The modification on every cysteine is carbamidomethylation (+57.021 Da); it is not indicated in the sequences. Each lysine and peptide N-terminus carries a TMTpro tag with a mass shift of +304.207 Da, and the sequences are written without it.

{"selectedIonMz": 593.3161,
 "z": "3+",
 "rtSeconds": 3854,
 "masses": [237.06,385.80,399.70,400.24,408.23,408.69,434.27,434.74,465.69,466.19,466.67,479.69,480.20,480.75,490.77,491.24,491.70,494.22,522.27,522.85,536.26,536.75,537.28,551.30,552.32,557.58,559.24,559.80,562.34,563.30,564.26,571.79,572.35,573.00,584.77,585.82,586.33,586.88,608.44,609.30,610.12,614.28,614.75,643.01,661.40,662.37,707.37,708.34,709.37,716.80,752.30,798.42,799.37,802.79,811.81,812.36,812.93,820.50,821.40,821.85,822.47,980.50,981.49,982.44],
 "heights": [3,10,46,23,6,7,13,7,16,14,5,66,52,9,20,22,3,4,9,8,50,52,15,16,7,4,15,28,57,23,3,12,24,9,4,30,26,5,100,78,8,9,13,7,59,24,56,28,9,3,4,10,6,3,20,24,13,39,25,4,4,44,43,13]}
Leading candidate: GAEVHCLVGGFATR
Certainty: confident, 99%
Chemical formula: C71[13C]7H125N21[15N]2O22S; Calculated monoisotopic mass: 1776.9266 Da; Share of listed intensity explained: 55%; Protein match: Polyketide beta-ketoacyl synthase (KY5_6669c, A0A291QJI6); Position in protein: 256-269; Precursor neutral mass: 1776.926 Da; Order taken from the database: G1-E3, F11-R14
Assigned peaks: {"b5^2": 399.70, "b6^2": 479.69, "y9^2": 491.24, "y4": 494.22, "b7^2": 536.75, "y5": 551.30, "y5+i": 552.32, "y10^2": 559.24, "b3": 562.34, "b3+i": 563.30, "b8^2": 585.82, "y6": 608.44, "b9^2": 614.75, "b10^2": 643.01, "b4": 661.40, "b4+i": 662.37, "y7": 707.37, "y7+i": 708.34, "b5": 798.42, "b5+i": 799.37, "y8": 820.50, "y8+i": 821.40, "y9": 980.50}

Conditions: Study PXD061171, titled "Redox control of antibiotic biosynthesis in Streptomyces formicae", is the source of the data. In terms of species, the sample is from Streptomyces formicae. Recorded for this sample: material: whole-cell biomass; medium: SFM agar; time: 5 days growth. Proteolysis: trypsin. Acquisition details: instrument Orbitrap Eclipse, fragmentation CID. Fragment masses are of low resolution, good to about 0.5 m/z.